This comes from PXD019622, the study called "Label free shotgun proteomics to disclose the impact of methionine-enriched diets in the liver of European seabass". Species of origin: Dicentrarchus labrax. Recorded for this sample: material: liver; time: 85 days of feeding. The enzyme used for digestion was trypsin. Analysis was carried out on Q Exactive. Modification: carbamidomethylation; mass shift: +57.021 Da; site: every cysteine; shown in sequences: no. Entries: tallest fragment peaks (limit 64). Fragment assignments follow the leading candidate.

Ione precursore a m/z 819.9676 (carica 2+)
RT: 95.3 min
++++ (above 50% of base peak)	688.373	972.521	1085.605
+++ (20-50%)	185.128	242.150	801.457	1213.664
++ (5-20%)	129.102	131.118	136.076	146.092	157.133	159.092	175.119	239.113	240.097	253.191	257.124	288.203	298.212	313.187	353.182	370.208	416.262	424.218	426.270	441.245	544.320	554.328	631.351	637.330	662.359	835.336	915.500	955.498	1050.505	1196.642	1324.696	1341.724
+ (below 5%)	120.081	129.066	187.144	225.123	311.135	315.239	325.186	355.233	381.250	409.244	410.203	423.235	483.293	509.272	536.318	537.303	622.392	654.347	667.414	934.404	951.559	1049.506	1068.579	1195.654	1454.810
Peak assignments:
y1 175.119
y2 288.203
y3 416.262
y4 544.320
y5 631.351
y6 688.373
y7 801.457
y8 915.500
y9 972.521
y10 1085.605
y11 1213.664
y12 1341.724
y13 1454.810
b2 185.128
b3 298.212
b4 426.270
b5 554.328
b6 667.414
b9 951.559
y9-NH3 955.498
y10-NH3 1068.579
y11-H2O 1195.654
y11-NH3 1196.642
y12-NH3 1324.696
y12-H2O++ 662.359
b4-NH3 409.244
b5-H2O 536.318
b5-NH3 537.303
a2 157.133
int. IQ 242.150
int. QQ 257.124
int. LIQ 355.233
int. IQQ 370.208
int. LIQQ 483.293
Best match: ALIQQLGNLGSQQIR, very strong, 99%
PTMs: none | Formula: C70H123N23O22 | Monoisotopic mass: 1637.9213 Da | Matched intensity: 78% | Backbone bonds with an ion: 13 of 14 | Neutral mass: 1637.921 Da | Order not fixed by the main ion series: A1-L2